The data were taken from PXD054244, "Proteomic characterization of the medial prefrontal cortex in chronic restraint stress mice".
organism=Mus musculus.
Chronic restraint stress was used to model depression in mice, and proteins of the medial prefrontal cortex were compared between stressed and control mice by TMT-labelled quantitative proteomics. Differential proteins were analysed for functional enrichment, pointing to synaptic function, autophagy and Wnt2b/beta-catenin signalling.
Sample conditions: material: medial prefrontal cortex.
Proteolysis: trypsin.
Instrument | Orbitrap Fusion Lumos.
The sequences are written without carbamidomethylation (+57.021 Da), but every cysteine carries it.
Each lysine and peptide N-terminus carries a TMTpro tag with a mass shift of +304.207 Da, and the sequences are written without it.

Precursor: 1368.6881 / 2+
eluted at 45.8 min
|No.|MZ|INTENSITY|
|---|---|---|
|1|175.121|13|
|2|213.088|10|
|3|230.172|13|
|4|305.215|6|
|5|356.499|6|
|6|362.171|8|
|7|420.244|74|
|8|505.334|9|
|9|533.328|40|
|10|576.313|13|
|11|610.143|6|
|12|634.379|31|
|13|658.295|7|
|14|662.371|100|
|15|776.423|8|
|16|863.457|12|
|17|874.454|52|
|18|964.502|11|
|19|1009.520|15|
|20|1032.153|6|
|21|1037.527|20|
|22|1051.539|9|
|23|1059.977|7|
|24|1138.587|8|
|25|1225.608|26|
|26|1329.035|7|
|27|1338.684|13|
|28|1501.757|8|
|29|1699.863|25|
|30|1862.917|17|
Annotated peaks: 175.121 [y1], 213.088 [int PD], 305.215 [intact tag], 362.171 [int YPT], 420.244 [b1], 505.334 [a2], 533.328 [b2], 576.313 [y6], 634.379 [a3], 662.371 [b3], 776.423 [y8], 863.457 [y9], 874.454 [b5], 964.502 [y10], 1009.520 [a6], 1037.527 [b6], 1051.539 [y11], 1138.587 [y12], 1225.608 [y13], 1338.684 [y14], 1501.757 [y15], 1699.863 [y17], 1862.917 [y18]
Suggested sequence: DLEPDYPTYLSSSTSSIGGISSR (0.99)
Modifications: only the fixed ones; Calculated monoisotopic mass: 2735.3462 Da; Intensity explained: 91%; Cleavages seen: 15 of 22; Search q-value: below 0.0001; Source protein: Protein piccolo (Pclo, Q9QYX7); Residues: 4139-4161; Organism: Mus musculus; Residues the ladder does not order: P4-D5, P7-T8, S16-I17, G18-S22